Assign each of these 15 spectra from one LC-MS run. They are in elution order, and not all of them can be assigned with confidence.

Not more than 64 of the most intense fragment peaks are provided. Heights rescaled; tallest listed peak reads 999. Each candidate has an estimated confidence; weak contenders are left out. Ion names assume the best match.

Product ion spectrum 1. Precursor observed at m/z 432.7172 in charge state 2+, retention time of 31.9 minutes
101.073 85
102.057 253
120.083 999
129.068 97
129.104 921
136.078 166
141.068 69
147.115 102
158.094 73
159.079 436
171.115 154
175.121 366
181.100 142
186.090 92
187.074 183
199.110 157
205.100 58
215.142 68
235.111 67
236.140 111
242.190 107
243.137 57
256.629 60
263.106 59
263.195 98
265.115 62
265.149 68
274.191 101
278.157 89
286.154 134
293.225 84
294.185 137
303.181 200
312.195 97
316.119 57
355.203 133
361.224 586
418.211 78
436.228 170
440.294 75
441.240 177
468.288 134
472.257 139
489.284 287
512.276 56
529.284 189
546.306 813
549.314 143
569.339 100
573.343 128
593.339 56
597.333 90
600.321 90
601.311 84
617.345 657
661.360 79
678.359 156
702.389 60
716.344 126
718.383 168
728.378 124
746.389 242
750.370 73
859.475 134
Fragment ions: {"y_1 +K": 147.115, "y_2 +M": 278.157, "y_4 +SA": 436.228, "y_5 +I": 549.314, "y_6 +E": 678.359, "b_2 +DA": 187.074, "b_3 +E": 316.119, "y_1-H2O": 129.104, "a_2": 159.079, "imm E": 102.057}
Putative peptide: DAEISAMK, probability 0.90
Theoretical neutral mass: 863.4059 Da
Likely co-fragmented peptide: IKPTLEAGQSVR/3 at m/z 433.59, with y_1 175.121, b_2 242.190, y_2 274.191, y_3 361.224, b_4 440.294, y_4 489.284, y_5 546.306, y_6 617.345, y_7 746.389, y_8 859.475

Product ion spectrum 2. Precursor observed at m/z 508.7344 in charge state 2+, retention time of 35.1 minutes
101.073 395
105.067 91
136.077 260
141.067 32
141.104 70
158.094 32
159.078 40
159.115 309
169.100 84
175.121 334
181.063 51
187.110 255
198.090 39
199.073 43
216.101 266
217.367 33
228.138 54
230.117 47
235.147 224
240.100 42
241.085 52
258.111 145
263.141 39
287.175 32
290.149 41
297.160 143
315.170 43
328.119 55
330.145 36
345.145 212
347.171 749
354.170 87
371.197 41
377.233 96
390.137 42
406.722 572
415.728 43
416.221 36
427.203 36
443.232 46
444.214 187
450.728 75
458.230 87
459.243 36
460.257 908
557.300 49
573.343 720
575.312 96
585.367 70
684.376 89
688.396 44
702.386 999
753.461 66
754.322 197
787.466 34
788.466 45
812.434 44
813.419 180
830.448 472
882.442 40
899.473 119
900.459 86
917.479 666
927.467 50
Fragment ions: {"y_6": 754.322, "b_2 +YV": 263.141, "y_3-H2O": 347.171, "a_2": 235.147, "imm Y": 136.077}
Putative peptide: YVMEEMSK, probability 0.60 / anything else, probability 0.40

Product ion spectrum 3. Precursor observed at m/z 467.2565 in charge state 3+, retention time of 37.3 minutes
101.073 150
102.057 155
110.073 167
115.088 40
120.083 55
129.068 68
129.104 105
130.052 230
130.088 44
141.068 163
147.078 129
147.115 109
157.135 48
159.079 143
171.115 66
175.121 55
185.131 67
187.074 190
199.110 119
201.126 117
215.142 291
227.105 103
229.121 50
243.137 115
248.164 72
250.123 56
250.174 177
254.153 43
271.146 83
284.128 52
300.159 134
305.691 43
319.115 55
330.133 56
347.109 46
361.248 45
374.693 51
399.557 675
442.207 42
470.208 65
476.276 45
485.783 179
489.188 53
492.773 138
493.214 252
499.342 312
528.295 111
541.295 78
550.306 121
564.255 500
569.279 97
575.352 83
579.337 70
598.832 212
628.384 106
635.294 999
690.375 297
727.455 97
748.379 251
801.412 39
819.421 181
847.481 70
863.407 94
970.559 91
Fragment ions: {"y_1 +Q": 147.078, "b_2 +TP": 199.110, "b_8": 847.481, "b_9++ +H": 492.773, "b_10++ +A": 528.295, "y_1-H2O": 129.068, "y_1-NH3": 130.052, "a_2": 171.115, "a_3": 300.159, "imm Q": 101.073, "imm E": 102.057, "imm H": 110.073}
Putative peptide: TPEHGLVLHAPTQ, probability 0.90
Theoretical neutral mass: 1398.7256 Da
Likely co-fragmented peptide: LEDVDLTK/2 at m/z 466.76, with y_1 147.115, b_2 243.137, y_2 248.164, y_3 361.248, y_4 476.276, y_5 575.352, y_6 690.375, y_7 819.421

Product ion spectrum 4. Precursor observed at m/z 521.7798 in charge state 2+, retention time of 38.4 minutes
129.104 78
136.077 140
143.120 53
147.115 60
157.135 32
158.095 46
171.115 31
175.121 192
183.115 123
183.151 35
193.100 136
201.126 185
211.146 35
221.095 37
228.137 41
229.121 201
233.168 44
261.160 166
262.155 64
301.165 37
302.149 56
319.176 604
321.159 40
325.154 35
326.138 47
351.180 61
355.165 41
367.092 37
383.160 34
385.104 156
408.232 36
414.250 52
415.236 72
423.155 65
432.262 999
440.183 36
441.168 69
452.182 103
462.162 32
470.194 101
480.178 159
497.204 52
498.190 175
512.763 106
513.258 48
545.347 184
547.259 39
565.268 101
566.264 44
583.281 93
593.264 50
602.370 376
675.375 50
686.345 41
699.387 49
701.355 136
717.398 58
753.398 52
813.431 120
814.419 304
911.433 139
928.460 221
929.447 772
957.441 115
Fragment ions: {"y_1 +K": 147.115, "y_7": 701.355, "y_7++": 351.180, "b_2 +ID": 229.121, "y_1-H2O": 129.104, "a_2": 201.126, "precursor-NH3++": 513.258, "int. PAAD": 355.165}
Putative peptide: IDLPAADAEK, probability 0.90
Theoretical neutral mass: 1041.5342 Da

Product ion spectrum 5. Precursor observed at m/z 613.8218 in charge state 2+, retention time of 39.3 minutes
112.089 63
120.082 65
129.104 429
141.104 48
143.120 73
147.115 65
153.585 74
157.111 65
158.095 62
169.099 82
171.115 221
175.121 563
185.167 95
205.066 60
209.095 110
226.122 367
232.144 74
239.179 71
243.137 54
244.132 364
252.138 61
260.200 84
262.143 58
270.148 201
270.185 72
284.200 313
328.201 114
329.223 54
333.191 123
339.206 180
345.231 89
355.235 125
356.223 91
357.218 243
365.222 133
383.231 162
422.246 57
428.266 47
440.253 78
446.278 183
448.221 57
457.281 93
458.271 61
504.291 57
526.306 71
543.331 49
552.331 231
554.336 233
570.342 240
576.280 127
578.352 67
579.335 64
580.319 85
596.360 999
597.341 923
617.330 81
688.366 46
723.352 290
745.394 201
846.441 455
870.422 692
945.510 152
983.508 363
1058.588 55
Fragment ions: {"y_1 +R": 175.121, "y_3 +SA": 333.191, "y_4 +D": 448.221, "y_5 +Q": 576.280, "y_6 +F": 723.352, "y_7 +F": 870.422, "y_8 +I": 983.508, "b_2 +DK": 244.132, "b_3 +I": 357.218, "b_4 +F": 504.291, "y_1-H2O": 157.111, "y_1-NH3": 158.095, "b_2-H2O": 226.122, "b_3-H2O": 339.206, "a_3": 329.223, "imm R-NH3": 112.089, "imm F": 120.082}
Putative peptide: DKIFFQDSAR, probability 0.99
Theoretical neutral mass: 1225.6091 Da

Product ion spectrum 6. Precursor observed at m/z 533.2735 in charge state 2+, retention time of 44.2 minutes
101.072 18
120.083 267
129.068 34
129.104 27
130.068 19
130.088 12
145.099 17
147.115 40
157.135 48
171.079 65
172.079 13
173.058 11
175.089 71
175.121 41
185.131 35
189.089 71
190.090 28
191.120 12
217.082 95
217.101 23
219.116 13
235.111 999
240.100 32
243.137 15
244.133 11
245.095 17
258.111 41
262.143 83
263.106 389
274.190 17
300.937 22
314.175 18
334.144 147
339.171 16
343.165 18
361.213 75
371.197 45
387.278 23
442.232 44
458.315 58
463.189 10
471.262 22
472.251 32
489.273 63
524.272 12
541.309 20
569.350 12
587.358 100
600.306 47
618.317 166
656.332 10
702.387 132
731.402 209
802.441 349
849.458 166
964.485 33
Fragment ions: {"y_1 +R": 175.121, "y_2 +V": 274.190, "y_3 +L": 387.278, "y_4 +A": 458.315, "y_5 +E": 587.358, "y_6 +D": 702.387, "y_7 +F": 849.458, "y_8 +D": 964.485, "b_2 +TD": 217.082, "y_5-H2O": 569.350, "a_2": 189.089, "int. EAL": 314.175, "int. FDEA": 463.189, "imm F": 120.083}
Putative peptide: TDFDEALVR, probability 0.99
Theoretical neutral mass: 1064.5138 Da
Likely co-fragmented peptide: DFALEQVDK/2 at m/z 532.77, with y_1 147.115, y_2 262.143, b_2 263.106, b_3 334.144, y_3 361.213, y_4 489.273, y_5 618.317, y_6 731.402, y_7 802.441

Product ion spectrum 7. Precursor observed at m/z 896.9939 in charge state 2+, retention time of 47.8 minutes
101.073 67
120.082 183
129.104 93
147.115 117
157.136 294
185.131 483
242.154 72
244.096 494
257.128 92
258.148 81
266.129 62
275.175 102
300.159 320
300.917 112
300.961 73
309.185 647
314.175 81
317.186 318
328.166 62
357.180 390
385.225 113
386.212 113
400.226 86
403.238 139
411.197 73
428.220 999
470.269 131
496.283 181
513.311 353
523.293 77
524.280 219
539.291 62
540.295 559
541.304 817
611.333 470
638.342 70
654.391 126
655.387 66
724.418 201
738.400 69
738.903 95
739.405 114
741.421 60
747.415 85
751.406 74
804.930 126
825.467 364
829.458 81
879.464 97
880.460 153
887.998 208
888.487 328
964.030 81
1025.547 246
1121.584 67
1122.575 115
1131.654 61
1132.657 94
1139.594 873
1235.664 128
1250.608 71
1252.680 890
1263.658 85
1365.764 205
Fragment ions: {"y_1 +K": 147.115, "y_2 +Q": 275.175, "y_3 +Q": 403.238, "y_4 +H": 540.295, "y_5 +A": 611.333, "y_6 +L": 724.418, "y_7 +T": 825.467, "y_9 +EA": 1025.547, "y_10 +N": 1139.594, "y_11 +I": 1252.680, "y_12 +I": 1365.764, "y_13++ +Q": 747.415, "y_14++ +D": 804.930, "b_2 +AL": 185.131, "b_3 +D": 300.159, "b_4 +Q": 428.220, "b_5 +I": 541.304, "b_6 +I": 654.391, "y_1-H2O": 129.104, "y_2-NH3": 258.148, "y_3-H2O": 385.225, "y_3-NH3": 386.212, "y_10-H2O": 1121.584, "y_10-NH3": 1122.575, "y_13-NH3++": 738.903, "b_4-NH3": 411.197, "b_5-H2O": 523.293, "b_5-NH3": 524.280, "b_7-NH3": 751.406, "b_8-H2O": 879.464, "a_2": 157.136, "a_4": 400.226, "a_5": 513.311, "precursor-NH3++": 888.487, "int. QI": 242.154, "int. DQ": 244.096, "int. QQ": 257.128, "int. HQ": 266.129, "int. LDQ": 357.180, "int. LDQI": 470.269, "imm Q": 101.073, "y_13-NH3++ isotope": 739.405}
Putative peptide: ALDQIINEATLAHQQK, probability 0.99
Theoretical neutral mass: 1791.9479 Da

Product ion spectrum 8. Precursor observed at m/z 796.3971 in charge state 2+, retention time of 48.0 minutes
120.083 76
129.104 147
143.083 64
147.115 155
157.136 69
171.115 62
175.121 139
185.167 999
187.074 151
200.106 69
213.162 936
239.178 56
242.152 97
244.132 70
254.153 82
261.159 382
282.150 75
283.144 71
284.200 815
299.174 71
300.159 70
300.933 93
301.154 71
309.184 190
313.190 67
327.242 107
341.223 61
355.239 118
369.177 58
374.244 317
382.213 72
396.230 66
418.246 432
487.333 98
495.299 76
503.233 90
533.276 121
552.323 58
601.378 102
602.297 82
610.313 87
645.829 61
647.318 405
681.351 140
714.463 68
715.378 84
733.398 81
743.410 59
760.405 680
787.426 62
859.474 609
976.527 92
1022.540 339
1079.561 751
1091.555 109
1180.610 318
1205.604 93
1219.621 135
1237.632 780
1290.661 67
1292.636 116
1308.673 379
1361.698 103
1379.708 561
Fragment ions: {"y_1 +K": 147.115, "y_2 +N": 261.159, "y_3 +L": 374.244, "y_4 +I": 487.333, "y_5 +N": 601.378, "y_6 +L": 714.463, "y_8 +DM(+15.99)": 976.527, "y_9 +D": 1091.555, "y_10 +N": 1205.604, "y_11 +S": 1292.636, "b_2 +EG": 187.074, "b_3 +L": 300.159, "y_1-H2O": 129.104, "y_2-NH3": 244.132, "b_3-H2O": 282.150, "b_4-H2O": 369.177}
Putative peptide: EGLSNDDM(+15.99)LNILNK, probability 0.90
Theoretical neutral mass: 1590.7559 Da
Likely co-fragmented peptide: IVAAGTGYVLNDGSVR/2 at m/z 796.44, with y_1 175.121, b_2 213.162, b_3 284.200, b_4 355.239, y_4 418.246, y_5 533.276, y_6 647.318, b_8 733.398, y_7 760.405, y_8 859.474, y_9 1022.540, y_10 1079.561, y_11 1180.610, y_12 1237.632, y_13 1308.673, y_14 1379.708

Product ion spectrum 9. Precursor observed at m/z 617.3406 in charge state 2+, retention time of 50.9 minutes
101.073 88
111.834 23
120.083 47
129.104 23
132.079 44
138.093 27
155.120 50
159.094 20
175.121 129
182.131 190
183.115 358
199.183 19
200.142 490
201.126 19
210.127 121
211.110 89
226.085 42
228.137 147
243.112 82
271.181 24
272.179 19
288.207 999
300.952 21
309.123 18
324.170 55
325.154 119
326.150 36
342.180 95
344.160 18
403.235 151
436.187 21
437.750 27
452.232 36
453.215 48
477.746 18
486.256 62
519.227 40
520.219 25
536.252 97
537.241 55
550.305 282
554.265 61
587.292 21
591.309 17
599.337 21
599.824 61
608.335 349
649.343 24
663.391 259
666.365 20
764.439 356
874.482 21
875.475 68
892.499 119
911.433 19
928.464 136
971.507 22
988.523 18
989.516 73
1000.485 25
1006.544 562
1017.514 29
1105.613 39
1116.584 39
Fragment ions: {"y_1 +R": 175.121, "y_2 +L": 288.207, "y_3 +D": 403.235, "y_4 +F": 550.305, "y_5 +L": 663.391, "y_6 +T": 764.439, "y_7 +Q": 892.499, "y_8 +N": 1006.544, "y_9 +V": 1105.613, "b_2 +QV": 228.137, "b_3 +N": 342.180, "y_2-NH3": 271.181, "y_7-H2O": 874.482, "y_7-NH3": 875.475, "y_7-H2O++": 437.750, "y_8-NH3": 989.516, "b_2-H2O": 210.127, "b_2-NH3": 211.110, "b_3-H2O": 324.170, "b_3-NH3": 325.154, "b_4-H2O": 452.232, "b_4-NH3": 453.215, "b_5-NH3": 554.265, "b_6-H2O": 666.365, "b_8-H2O": 928.464, "a_1": 101.073, "a_2": 200.142, "precursor-H2O++": 608.335, "int. NQ": 243.112, "int. NQT-H2O": 326.150, "int. NQT": 344.160, "imm F": 120.083}
Putative peptide: QVNQTLFDLR, probability 0.99
Theoretical neutral mass: 1232.6513 Da

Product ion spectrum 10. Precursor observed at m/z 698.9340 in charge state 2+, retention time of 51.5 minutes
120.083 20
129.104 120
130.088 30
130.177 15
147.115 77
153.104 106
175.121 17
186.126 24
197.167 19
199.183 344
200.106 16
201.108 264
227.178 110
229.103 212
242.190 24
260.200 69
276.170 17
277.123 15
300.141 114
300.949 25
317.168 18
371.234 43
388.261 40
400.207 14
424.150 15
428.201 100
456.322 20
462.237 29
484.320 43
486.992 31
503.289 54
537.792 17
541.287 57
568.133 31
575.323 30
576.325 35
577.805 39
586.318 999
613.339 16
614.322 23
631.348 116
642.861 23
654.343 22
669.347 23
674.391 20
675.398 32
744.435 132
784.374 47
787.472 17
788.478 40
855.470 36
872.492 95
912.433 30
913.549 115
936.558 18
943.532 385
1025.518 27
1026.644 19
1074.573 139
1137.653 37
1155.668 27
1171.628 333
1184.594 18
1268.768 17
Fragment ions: {"y_1 +K": 147.115, "y_2 +I": 260.200, "y_9": 913.549, "y_11 +EL": 1155.668, "y_12 +L": 1268.768, "b_2 +KL": 242.190, "b_3 +E": 371.234, "b_4 +L": 484.320, "y_1-H2O": 129.104, "y_1-NH3": 130.088, "a_4": 456.322}
Putative peptide: KLELPSGVAIEIK, probability 0.90
Theoretical neutral mass: 1395.8337 Da
Likely co-fragmented peptide: IIPMAQIQDQLK/2 at m/z 699.40, with b_2 227.178, y_3 388.261, y_4 503.289, y_5 631.348, y_6 744.435, y_7 872.492, y_8 943.532, y_9 1074.573, y_10 1171.628

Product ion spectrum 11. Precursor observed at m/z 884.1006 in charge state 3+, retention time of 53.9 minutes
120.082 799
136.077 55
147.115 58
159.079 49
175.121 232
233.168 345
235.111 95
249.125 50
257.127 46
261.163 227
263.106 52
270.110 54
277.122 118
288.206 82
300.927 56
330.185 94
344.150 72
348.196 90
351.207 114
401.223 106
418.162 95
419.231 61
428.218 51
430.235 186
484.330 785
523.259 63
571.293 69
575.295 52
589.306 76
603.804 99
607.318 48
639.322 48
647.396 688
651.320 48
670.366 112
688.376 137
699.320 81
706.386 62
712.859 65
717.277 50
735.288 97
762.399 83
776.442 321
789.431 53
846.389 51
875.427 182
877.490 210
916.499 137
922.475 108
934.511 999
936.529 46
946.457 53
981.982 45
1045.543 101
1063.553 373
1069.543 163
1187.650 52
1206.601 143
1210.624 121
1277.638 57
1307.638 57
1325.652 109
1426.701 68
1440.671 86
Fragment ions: {"y_1 +R": 175.121, "y_2 +I": 288.206, "y_4 +PV": 484.330, "y_5 +Y": 647.396, "y_6 +E": 776.442, "y_7 +T": 877.490, "y_8 +G": 934.511, "y_9 +E": 1063.553, "y_10 +F": 1210.624, "y_11 +D": 1325.652, "y_12 +T": 1426.701, "b_2 +FL": 261.163, "b_3 +S": 348.196, "b_4 +A": 419.231, "b_6 +ST": 607.318, "b_7 +V": 706.386, "b_14": 1440.671, "y_8-H2O": 916.499, "y_9-H2O": 1045.543, "y_11-H2O": 1307.638, "b_3-H2O": 330.185, "b_4-H2O": 401.223, "b_6-H2O": 589.306, "b_7-H2O": 688.376, "b_8-H2O": 789.431, "a_2": 233.168, "int. SA": 159.079, "int. DF-CO": 235.111, "int. FE-CO": 249.125, "int. DF": 263.106, "int. FE": 277.122, "int. TSND": 418.162, "imm F": 120.082, "imm Y": 136.077}
Putative peptide: FLSASTVTSNDTTDFEGTEYPVIR, probability 0.99
Theoretical neutral mass: 2649.2446 Da

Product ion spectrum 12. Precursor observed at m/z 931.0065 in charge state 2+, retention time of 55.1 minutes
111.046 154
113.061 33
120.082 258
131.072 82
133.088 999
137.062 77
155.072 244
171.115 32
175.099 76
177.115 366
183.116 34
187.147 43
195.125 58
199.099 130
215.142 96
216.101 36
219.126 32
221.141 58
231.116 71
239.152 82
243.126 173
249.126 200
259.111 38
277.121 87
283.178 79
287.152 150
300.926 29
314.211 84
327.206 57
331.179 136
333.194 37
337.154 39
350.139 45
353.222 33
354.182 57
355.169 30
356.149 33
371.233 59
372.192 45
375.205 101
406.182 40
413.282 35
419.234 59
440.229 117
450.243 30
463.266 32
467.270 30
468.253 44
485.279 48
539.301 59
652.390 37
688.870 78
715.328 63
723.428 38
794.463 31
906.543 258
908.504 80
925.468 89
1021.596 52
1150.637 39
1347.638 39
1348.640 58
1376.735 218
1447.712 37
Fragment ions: {"y_4": 440.229, "y_5 +V": 539.301, "y_6 +I": 652.390, "y_7 +A": 723.428, "y_8 +A": 794.463, "y_9 +N": 908.504, "y_10 +L": 1021.596, "y_11 +E": 1150.637, "y_13 +PE": 1376.735, "y_13++": 688.870, "b_2 +LG": 171.115, "b_4 +IS": 371.233, "b_5 +N": 485.279, "b_4-H2O": 353.222, "b_5-H2O": 467.270, "b_5-NH3": 468.253}
Putative peptide: LGISNPEELNAAIVHGQV, probability 0.99
Theoretical neutral mass: 1859.9741 Da

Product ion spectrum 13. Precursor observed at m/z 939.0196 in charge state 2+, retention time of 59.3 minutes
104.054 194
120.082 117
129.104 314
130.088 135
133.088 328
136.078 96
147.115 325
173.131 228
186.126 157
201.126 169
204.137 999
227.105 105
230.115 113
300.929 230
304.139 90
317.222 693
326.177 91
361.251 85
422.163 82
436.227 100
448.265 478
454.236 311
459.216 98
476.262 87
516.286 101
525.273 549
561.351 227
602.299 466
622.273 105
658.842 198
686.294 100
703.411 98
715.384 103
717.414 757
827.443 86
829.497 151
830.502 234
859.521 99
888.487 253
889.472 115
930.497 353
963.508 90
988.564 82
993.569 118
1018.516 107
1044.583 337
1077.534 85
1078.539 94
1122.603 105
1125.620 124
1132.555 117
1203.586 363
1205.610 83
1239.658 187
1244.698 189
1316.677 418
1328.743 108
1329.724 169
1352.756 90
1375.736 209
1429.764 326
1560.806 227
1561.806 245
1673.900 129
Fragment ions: {"y_1 +K": 147.115, "y_2 +G": 204.137, "y_3 +I": 317.222, "y_4 +M": 448.265, "y_5 +L": 561.351, "y_8 +NAL": 859.521, "y_9 +E": 988.564, "y_10 +H": 1125.620, "y_11 +N": 1239.658, "y_12 +L": 1352.756, "b_3 +(-17.03)-QLT": 326.177, "b_4 +Q": 454.236, "b_5 +A": 525.273, "b_8 +LNH": 889.472, "b_9 +E": 1018.516, "b_10 +N": 1132.555, "b_11 +A": 1203.586, "b_11++": 602.299, "b_12 +L": 1316.677, "b_12++": 658.842, "b_13 +L": 1429.764, "b_13++": 715.384, "b_14 +M": 1560.806, "b_15 +I": 1673.900, "y_1-H2O": 129.104, "y_1-NH3": 130.088, "y_2-H2O": 186.126, "b_4-H2O": 436.227, "precursor-NH3++": 930.497, "int. TQ": 230.115, "imm M": 104.054, "b_14 isotope": 1561.806}
Putative peptide: (-17.03)-QLTQALNHENALLMIGK, probability 0.90
Theoretical neutral mass: 1875.9877 Da

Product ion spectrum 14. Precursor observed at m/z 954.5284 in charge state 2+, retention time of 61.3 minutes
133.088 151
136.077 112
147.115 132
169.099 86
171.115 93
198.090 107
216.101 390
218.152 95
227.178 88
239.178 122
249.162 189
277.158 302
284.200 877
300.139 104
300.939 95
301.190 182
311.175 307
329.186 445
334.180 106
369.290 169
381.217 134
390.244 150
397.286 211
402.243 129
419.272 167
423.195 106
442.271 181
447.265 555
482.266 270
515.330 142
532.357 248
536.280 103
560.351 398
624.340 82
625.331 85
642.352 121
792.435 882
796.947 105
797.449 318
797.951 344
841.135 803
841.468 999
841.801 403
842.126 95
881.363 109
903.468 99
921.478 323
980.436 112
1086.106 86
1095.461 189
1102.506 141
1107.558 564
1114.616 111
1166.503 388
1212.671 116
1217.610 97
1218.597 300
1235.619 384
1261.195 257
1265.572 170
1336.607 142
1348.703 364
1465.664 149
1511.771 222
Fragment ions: {"y_1 +K": 147.115, "y_2 +A": 218.152, "y_3 +Y": 381.217, "y_4 +T": 482.266, "y_7 +PNV": 792.435, "y_8 +E": 921.478, "y_9 +W": 1107.558, "y_10 +Q": 1235.619, "y_11 +I": 1348.703, "y_12 +Y": 1511.771, "b_2 +LG": 171.115, "b_3 +I": 284.200, "b_4 +L": 397.286, "b_5 +Y": 560.351, "y_8-H2O": 903.468, "y_10-H2O": 1217.610, "y_10-NH3": 1218.597, "a_4": 369.290, "a_5": 532.357, "int. PNV": 311.175, "int. ILY": 390.244, "int. GILY": 447.265, "imm Y": 136.077}
Putative peptide: LGILYIQWEPNVTYAK, probability 0.50 / IGILYIQWEPNVTYAK, probability 0.50
Likely co-fragmented peptide: NTLIEAVADVDDDLM(+15.99)EK/2 at m/z 953.96, with b_2 216.101, b_3 329.186, y_3 423.195, b_4 442.271, y_4 536.280, b_6 642.352, y_7 881.363, y_8 980.436, y_9 1095.461, y_10 1166.503, y_11 1265.572, y_12 1336.607

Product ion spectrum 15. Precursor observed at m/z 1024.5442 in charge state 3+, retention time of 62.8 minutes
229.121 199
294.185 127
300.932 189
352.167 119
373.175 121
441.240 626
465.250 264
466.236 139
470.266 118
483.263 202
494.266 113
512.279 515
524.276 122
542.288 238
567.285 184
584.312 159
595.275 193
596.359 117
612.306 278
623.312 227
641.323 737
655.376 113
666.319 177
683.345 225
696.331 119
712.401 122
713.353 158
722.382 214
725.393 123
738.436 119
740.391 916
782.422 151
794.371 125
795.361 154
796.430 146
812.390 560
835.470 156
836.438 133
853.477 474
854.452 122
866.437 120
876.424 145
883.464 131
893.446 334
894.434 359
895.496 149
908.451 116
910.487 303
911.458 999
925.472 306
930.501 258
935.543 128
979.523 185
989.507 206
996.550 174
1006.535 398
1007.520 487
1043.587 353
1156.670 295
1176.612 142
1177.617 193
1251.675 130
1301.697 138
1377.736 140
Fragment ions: {"y_8": 930.501, "y_9 +L": 1043.587, "y_10 +I": 1156.670, "y_20++": 1177.617, "y_22++ +TF": 1301.697, "b_2 +ID": 229.121, "b_4 +LQ": 470.266}
Putative peptide: IDLQTFDLEQNKNQEVILDQIDQALK, probability 0.60 / anything else, probability 0.40

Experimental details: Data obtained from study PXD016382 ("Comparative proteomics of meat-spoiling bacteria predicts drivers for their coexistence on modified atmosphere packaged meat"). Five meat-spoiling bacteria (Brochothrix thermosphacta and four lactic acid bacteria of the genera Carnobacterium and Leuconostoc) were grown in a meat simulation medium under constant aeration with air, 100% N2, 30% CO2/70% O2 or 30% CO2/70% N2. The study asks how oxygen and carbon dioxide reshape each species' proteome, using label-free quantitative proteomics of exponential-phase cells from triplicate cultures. Peptides were produced with trypsin as the protease. Recorded with HCD fragmentation (instrument: Q Exactive HF-X).